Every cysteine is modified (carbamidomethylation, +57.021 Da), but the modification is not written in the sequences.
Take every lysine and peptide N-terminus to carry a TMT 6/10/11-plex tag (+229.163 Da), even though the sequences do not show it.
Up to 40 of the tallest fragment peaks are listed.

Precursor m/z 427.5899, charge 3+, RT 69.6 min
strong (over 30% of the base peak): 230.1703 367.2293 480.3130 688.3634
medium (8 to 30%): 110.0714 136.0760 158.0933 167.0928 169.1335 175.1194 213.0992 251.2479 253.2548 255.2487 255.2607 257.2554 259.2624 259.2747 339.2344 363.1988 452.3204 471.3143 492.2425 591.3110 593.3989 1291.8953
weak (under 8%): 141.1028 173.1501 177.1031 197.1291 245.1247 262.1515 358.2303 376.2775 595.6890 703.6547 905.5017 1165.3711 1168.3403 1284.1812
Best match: HLLPVETSR
Match probability: 0.99
PTMs: only the fixed ones | Elemental formula: C54[13C]4H98N15[15N]O16 | Calculated mass: 1279.7451 Da | Precursor error: +2.1 ppm | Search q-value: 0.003 | Protein match: Dynein heavy chain 1, cytosolic (MGAL_10B092103, A0A8B6BSM2) | Position in protein: 1448-1456 | Organism: Mytilus galloprovincialis | Measured neutral mass: 1279.748 Da
Fragment ions:
imm H: 110.07
y1-NH3: 158.09
int(PV-CO): 169.13
y1: 175.12
int(PV): 197.13
intact tag: 230.17
y2-NH3: 245.12
y2: 262.15
a1: 339.23
y3: 363.20
b1: 367.23
a2: 452.32
b2: 480.31
y4: 492.24
y5: 591.31
b3: 593.40
y6: 688.36

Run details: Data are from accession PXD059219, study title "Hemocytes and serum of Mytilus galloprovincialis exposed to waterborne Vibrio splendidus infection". Species of origin: Mytilus galloprovincialis. Cleaved with trypsin. Acquisition was done on LTQ Orbitrap Elite.